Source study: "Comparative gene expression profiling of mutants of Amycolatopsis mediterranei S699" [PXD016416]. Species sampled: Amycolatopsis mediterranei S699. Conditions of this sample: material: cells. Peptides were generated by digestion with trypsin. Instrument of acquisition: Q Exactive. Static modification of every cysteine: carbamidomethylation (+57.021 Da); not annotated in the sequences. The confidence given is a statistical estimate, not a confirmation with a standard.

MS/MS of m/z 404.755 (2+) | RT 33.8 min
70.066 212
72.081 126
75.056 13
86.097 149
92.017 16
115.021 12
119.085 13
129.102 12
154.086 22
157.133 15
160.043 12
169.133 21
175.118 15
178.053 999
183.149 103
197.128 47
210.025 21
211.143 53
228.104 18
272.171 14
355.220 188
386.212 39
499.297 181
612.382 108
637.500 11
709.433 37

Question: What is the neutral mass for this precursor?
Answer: It comes to 807.495 Da, via (m/z − 1.00728) × 2.

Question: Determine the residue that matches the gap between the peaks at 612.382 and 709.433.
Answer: A residue mass of 97.053, that of proline (P), matches the observed gap of 97.051.

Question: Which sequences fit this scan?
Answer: VPLLNPR
P(correct): 99%

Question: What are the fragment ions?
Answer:
| m/z | ion |
|---|---|
| 70.066 | P immonium |
| 72.081 | V immonium |
| 86.097 | L/I immonium |
| 169.133 | a2 |
| 175.118 | y1 |
| 183.149 | internal-PL-CO |
| 197.128 | b2 |
| 211.143 | internal-PL |
| 272.171 | y2 |
| 355.220 | y6++ |
| 386.212 | y3 |
| 499.297 | y4 |
| 612.382 | y5 |
| 709.433 | y6 |